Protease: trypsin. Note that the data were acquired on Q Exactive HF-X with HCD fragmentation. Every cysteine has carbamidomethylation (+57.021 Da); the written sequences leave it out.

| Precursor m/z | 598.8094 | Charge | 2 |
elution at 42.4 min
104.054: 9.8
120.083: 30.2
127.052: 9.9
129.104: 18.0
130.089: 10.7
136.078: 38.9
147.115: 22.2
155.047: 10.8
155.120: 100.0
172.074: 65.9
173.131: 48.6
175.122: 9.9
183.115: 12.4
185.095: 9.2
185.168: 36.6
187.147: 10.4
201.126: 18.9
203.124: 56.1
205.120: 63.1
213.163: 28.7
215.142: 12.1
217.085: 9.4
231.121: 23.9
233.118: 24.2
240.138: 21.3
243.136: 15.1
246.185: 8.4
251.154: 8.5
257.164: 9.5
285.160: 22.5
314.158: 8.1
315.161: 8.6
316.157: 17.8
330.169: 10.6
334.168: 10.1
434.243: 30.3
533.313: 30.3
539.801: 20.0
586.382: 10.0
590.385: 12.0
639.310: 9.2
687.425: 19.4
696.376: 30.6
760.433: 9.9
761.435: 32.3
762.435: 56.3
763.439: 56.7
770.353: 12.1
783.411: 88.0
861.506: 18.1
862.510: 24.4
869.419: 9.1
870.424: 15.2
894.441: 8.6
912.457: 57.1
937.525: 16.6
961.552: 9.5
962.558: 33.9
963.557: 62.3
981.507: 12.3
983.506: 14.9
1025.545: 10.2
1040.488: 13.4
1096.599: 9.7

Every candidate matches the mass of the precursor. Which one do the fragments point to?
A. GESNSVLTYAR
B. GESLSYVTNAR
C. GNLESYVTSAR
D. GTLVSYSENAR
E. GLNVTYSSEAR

The peptide is GNLESYVTSAR (C). Count the b and y ions that match: 1 for A, 1 for B, 9 for C, 1 for D and 3 for E.

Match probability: 0.99
Peaks accounted for: 136.078 = Imm-Y, 155.047 = b2-NH3, 172.074 = b2, 175.122 = y1, 257.164 = a3, 285.160 = b3, 330.169 = int LES, 434.243 = y4, 533.313 = y5, 696.376 = y6, 783.411 = y7, 894.441 = y8-H2O, 912.457 = y8, 1025.545 = y9